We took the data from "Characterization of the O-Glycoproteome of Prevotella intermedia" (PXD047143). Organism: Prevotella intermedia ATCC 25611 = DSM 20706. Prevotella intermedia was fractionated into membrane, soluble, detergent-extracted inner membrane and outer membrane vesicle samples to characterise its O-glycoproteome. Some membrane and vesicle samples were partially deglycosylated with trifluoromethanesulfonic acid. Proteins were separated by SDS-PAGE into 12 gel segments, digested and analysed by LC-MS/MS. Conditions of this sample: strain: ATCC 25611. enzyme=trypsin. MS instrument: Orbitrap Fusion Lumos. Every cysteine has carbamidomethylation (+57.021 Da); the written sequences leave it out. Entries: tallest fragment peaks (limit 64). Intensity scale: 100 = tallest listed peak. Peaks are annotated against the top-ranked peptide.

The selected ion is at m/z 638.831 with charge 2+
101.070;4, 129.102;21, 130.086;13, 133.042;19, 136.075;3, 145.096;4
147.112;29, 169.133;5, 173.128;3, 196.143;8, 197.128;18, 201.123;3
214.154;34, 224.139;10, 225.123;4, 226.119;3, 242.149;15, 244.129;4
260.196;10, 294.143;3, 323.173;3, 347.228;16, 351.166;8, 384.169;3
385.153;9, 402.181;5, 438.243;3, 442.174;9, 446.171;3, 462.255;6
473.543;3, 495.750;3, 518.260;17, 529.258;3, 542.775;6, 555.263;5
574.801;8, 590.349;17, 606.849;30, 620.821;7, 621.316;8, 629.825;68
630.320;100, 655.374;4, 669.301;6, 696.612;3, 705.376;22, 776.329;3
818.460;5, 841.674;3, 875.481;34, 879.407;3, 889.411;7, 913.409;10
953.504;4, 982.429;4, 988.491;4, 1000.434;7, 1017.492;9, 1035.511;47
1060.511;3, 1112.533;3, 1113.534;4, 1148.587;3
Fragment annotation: a1 (101.070), y1-18 (129.102), y1-17 (130.086), imm C(cam) (133.042), y1 (147.112), internal SI-28 (173.128), internal SI (201.123), a2 (214.154), b2-18 (224.139), b2-17 (225.123), b2 (242.149), internal DK (244.129), y2 (260.196), y3 (347.228), b3-18 (384.169), b3-17 (385.153), b3 (402.181), y8^2 (438.243), b4-17 (442.174), internal CGID (446.171), y4 (462.255), y9^2 (518.260), b5-17 (555.263), y10^2 (574.801), y5 (590.349), precursor-18^2 (629.825), precursor-17^2 (630.320), b6-18 (669.301), y6 (705.376), y7 (818.460), y8 (875.481), b8-17 (913.409), b9-17 (1000.434), y9-18 (1017.492), y9 (1035.511), b10-18 (1112.533), b10-18 iso1 (1113.534), y10 (1148.587)
Possible identities:
1. QLCGIDKDSIK, probability 0.99
Mods: only the fixed ones
Molecular formula: C53H93N15O19S
Calculated mass: 1275.6493 Da
Backbone bonds with an ion: 10 of 10
Measured neutral mass: 1275.647 Da
Residues whose order the peaks leave open: none